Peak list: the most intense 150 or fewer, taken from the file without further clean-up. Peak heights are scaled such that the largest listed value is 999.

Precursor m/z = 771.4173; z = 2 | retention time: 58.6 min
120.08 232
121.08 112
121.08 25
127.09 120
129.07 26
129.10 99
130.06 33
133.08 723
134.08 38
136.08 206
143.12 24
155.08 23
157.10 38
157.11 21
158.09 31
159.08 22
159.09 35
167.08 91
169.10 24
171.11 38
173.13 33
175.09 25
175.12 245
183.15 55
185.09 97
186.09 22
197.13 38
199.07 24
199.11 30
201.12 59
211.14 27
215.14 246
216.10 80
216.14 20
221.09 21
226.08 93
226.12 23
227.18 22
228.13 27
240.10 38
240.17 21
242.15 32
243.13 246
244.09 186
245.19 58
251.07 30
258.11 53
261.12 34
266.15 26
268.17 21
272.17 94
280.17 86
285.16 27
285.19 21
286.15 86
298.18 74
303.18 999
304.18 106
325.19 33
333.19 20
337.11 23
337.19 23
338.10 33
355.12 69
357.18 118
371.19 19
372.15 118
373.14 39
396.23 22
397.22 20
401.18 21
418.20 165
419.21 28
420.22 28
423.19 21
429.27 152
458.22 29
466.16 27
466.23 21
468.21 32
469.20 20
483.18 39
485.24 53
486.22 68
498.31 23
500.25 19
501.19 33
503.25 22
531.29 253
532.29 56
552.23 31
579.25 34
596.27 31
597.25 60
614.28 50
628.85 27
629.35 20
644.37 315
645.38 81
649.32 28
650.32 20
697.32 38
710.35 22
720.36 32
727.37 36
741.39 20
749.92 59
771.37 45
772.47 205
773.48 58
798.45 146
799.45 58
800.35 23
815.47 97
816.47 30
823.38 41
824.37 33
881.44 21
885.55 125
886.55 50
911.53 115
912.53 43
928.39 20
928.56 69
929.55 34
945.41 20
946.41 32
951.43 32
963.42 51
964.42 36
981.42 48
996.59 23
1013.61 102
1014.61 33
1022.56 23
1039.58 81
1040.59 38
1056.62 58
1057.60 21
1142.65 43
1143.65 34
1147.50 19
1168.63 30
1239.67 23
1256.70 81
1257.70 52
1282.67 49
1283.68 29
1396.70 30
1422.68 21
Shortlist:
1) IENEQLK(carb)ILDQR, 0.90
Formula: C65H112N20O23; Precursor mass error: -0.6 ppm; Bonds covered: 10 of 11; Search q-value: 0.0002; Neutral mass: 1540.820 Da; Order not fixed by the main ion series: I1-E2
Annotation: y2 303.18; y5 644.37; y4 531.29; a2 215.14; b2 243.13; y1 175.12; internal EN 244.09; y3 418.20; y6-NH3 798.45; b3 357.18; internal NEQ 372.15; y7-NH3 911.53; y2 M+1 304.18; y6 815.47; internal EN-H2O 226.08; y2-NH3 286.15; y8-NH3 1039.58; y5 M+1 645.38; internal EN-CO 216.10; internal ENE-H2O 355.12; y7 928.56; b4 486.22; b5-NH3 597.25; y6-NH3 M+1 799.45; y8 1056.62; y4 M+1 532.29; internal NEQL 485.24; internal EQ 258.11; b5 614.28; y10-NH3 1282.67; internal ENE 373.14; internal EQ-H2O 240.10; y8-NH3 M+1 1040.59; b6 727.37; y7 M+1 929.55; internal ENEQ 501.19; internal QL 242.15; b4-H2O 468.21; y1-NH3 158.09; b5-H2O 596.27; y9-NH3 1168.63; y6 M+1 816.47; y10-NH3 M+1 1283.68; a4 458.22; y3 M+1 419.21; y2-H2O 285.16; b10 1239.67; internal IL 227.18; b7-NH3 881.44; internal LK(carb) 285.19; y3-NH3 401.18; y1-H2O 157.11; a2 M+1 216.14; internal EQL 371.19

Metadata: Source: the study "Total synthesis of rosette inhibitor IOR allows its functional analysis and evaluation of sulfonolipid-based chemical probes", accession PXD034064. Digestion enzyme: trypsin.